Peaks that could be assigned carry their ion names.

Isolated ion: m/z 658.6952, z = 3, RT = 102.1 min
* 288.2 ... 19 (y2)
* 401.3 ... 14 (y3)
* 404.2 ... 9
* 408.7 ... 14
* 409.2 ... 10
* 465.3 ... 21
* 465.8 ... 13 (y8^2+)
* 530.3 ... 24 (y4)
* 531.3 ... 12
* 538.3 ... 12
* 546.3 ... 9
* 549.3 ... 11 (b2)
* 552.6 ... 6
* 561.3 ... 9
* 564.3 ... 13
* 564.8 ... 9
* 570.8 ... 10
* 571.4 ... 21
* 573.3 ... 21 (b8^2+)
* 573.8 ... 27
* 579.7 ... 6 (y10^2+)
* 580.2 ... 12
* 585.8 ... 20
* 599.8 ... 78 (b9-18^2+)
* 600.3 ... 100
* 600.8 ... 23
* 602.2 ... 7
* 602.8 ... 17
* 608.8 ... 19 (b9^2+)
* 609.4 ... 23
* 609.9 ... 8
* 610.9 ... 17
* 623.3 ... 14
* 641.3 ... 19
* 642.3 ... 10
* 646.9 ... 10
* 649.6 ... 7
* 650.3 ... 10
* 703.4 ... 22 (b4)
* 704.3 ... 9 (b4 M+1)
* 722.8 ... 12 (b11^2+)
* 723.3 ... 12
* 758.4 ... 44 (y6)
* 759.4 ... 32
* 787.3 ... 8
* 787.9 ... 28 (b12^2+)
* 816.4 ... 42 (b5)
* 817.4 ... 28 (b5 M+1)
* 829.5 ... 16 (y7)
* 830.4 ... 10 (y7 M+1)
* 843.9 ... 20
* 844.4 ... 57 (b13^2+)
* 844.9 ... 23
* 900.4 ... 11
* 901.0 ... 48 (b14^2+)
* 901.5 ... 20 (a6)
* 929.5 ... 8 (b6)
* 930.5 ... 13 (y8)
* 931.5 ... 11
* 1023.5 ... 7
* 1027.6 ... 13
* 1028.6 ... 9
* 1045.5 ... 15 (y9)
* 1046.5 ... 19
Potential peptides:
1. [TMTpro]-EDPGLIDTAVEEILR, 99%
PTMs: a TMTpro tag on the N-terminus; Precursor mass error: -0.2 ppm; Backbone bonds with an ion: 11 of 14; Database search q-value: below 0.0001; Protein match: Putative cytochrome P450 hydroxylase (KY5_0292c, A0A291Q0P5)

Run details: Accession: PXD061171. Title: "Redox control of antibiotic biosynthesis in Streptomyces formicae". The sample derives from Streptomyces formicae. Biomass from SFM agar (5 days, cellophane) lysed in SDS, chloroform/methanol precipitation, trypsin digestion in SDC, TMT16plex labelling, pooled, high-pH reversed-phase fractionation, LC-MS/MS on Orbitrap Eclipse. Experimental condition: material: whole-cell biomass; medium: SFM agar; time: 5 days growth. Proteins were proteolysed with trypsin. Instrument: Orbitrap Eclipse, CID. Fragment m/z values are accurate only to about 0.5.